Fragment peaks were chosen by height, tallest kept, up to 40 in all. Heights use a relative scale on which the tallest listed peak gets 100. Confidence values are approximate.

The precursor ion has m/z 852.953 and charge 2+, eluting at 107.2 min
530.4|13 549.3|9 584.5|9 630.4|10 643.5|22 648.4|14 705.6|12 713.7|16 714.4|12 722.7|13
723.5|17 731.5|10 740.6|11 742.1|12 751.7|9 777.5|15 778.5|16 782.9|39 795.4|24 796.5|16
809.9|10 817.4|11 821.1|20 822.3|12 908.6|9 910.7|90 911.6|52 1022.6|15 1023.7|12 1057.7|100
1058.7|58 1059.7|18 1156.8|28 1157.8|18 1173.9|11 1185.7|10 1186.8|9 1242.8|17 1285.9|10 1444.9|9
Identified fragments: 530.4 y4, 549.3 b5, 630.4 b6-H2O, 643.5 y5, 648.4 b6, 742.1 y13-H2O²⁺, 777.5 b7-H2O, 778.5 b7-NH3, 795.4 b7, 796.5 b7+i, 910.7 y8, 911.6 y8+i, 1057.7 y9, 1058.7 y9+i, 1156.8 y10, 1157.8 y10+i, 1285.9 y11
Peptide: M[Oxidation]GSQEVFGPILEIIR (90%)
Backbone bonds with an ion: 6 of 14
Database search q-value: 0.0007
Protein match: methylmalonate-semialdehyde dehydrogenase (CoA acylating) (mmsA, Q601P8)
Observed mass: 1703.891 Da
Order taken from the database: M1-Q4, G8-I10, E12-R15

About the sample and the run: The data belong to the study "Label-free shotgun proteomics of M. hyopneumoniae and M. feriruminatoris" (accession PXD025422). Species in the dataset: Mesomycoplasma hyopneumoniae 232 and Mycoplasma feriruminatoris. Washed cell pellets lysed in urea or SDS (FASP) buffer, reduced, alkylated, digested with Lys-C then trypsin, C18 desalted; nanoLC C18 120 min gradient on LTQ-Orbitrap Velos Pro, positive DDA top-20 CID. Conditions of this sample: strain: 232; material: cells; medium: Hayflick medium without glucose with 0.5% sodium pyruvate; time: 48 h growth. The proteins were cleaved with trypsin. The instrument in this experiment was LTQ Orbitrap Velos; ions were fragmented by CID. Fragment tolerance: 0.5 m/z.